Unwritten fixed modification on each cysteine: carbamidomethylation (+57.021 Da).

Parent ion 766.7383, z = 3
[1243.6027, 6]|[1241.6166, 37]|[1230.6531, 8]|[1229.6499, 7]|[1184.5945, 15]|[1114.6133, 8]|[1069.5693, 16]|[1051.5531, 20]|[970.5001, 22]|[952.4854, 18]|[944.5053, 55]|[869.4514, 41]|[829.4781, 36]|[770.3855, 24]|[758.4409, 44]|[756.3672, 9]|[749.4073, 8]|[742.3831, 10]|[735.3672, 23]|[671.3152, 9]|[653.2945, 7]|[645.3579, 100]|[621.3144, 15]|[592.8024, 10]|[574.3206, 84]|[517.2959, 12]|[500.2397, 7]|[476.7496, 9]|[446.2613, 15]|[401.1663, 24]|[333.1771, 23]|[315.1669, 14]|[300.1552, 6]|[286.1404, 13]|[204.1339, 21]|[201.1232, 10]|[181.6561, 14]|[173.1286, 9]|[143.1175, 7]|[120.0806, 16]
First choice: LGFESHVVTVDGLDALAGALEGK
Probability: 0.99
Modified residues: none | Monoisotopic mass: 2297.1903 Da | Error: +1.2 ppm | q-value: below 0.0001 | Species: Mycobacterium tuberculosis | Observed mass: 2297.193 Da
Fragment assignments:
120.0806: imm(F)
143.1175: a2
173.1286: int(VT-CO)
201.1232: int(VT)
204.1339: y2
286.1404: int(DGL)
300.1552: int(LDA)
315.1669: y3-H2O
333.1771: y3
401.1663: int(DGLD)
446.2613: y4
476.7496: b9-H2O 2+
517.2959: y5
574.3206: y6
592.8024: b11 2+
621.3144: b12 2+
645.3579: y7
671.3152: b6
735.3672: b14 2+
758.4409: y8
770.3855: b7
829.4781: y9
869.4514: b8
944.5053: y10
952.4854: b9-H2O
970.5001: b9
1051.5531: b10-H2O
1069.5693: b10
1114.6133: y12
1184.5945: b11
1241.6166: b12

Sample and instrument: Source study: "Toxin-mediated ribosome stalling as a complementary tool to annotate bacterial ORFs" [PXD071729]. The sample comes from Mycobacterium tuberculosis H37Rv. The sample was digested using trypsin. MS instrument: Orbitrap Eclipse.